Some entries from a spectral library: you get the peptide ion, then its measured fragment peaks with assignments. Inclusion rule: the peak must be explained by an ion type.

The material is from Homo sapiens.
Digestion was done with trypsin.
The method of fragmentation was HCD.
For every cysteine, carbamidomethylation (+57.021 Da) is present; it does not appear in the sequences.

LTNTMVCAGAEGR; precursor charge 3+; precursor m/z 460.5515
129.066; 9.1 <int(AG)> / 133.043; 71.3 <immonium C(cam)> / 158.092; 11.3 <y1-NH3> / 175.119; 10.8 <y1> / 187.144; 9.6 <a2> /
188.103; 3.7 <int(TN-CO)> / 198.087; 8.3 <int(TN-H2O)> / 200.102; 1.8 <int(AGA)> / 201.087; 3.4 <int(AE)> / 204.080; 13.5 <int(CA-CO)> /
215.110; 5.8 <y2-NH3> / 215.141; 8.7 <b2> / 216.098; 14.4 <int(TN)> / 216.613; 3.5 <y4(2+)> / 232.075; 7.2 <int(CA)> /
232.140; 40.8 <y2> / 233.095; 5.0 <int(TM)> / 289.096; 5.5 <int(CAG)> / 299.134; 6.9 <int(TNT-H2O)> / 311.171; 3.3 <b3-H2O> /
317.145; 9.7 <int(TNT)> / 329.125; 2.5 <int(NTM-H2O)> / 329.181; 3.4 <b3> / 343.174; 2.5 <y3-H2O> / 347.137; 4.1 <int(NTM)> /
351.653; 5.6 <y7-H2O(2+)> / 360.657; 6.5 <y7(2+)> / 361.183; 21.8 <y3> / 412.218; 13.8 <b4-H2O> / 430.229; 14.8 <b4> /
432.220; 19.5 <y4> / 448.186; 3.1 <int(TNTM)> / 472.214; 3.0 <y5-NH3> / 489.241; 100.0 <y5> / 543.258; 19.7 <b5-H2O> /
560.278; 77.1 <y6> / 561.275; 24.0 <b5> / 642.327; 8.4 <b6-H2O> / 643.315; 4.5 <b6-NH3> / 660.339; 5.1 <b6> /
703.282; 4.0 <y7-NH3> / 720.308; 45.0 <y7> / 819.376; 8.9 <y8> / 950.409; 2.7 <y9>
Assignment confidence: 99%